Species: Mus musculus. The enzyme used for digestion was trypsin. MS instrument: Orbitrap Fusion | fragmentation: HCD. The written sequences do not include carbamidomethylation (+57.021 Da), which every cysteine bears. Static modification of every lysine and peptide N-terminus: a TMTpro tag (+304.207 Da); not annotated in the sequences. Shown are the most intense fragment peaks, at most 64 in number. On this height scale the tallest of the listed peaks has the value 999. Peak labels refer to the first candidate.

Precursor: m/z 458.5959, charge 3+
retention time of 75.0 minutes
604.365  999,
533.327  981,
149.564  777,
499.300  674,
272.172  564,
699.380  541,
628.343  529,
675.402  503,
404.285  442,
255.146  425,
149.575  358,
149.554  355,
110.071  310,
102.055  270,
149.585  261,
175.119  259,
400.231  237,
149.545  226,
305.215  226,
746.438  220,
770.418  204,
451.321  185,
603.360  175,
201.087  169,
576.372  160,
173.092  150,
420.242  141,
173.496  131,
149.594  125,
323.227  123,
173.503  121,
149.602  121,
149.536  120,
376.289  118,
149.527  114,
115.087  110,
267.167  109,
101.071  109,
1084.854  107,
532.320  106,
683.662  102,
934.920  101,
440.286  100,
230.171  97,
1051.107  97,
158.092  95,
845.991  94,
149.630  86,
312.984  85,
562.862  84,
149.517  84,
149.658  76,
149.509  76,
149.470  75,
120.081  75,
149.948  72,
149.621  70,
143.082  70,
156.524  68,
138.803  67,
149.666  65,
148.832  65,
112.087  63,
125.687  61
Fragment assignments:
m/z 175.119: y1
m/z 272.172: y2
m/z 400.231: y3
m/z 499.300: y4
m/z 628.343: y5
m/z 699.380: y6
m/z 770.418: y7
m/z 404.285: b1
m/z 533.327: b2
m/z 604.365: b3
m/z 675.402: b4
m/z 746.438: b5
m/z 158.092: y1-NH3
m/z 255.146: y2-NH3
m/z 376.289: a1
m/z 576.372: a3
m/z 115.087: internal AA-CO
m/z 143.082: internal AA
m/z 173.092: internal EA-CO
m/z 201.087: internal EA
m/z 101.071: Imm-Q
m/z 102.055: Imm-E
m/z 112.087: Imm-R-NH3
m/z 305.215: whole tag
Best match: VEAAAEVQPR (confidence 99%)
Mods: only the fixed ones
Species: Mus musculus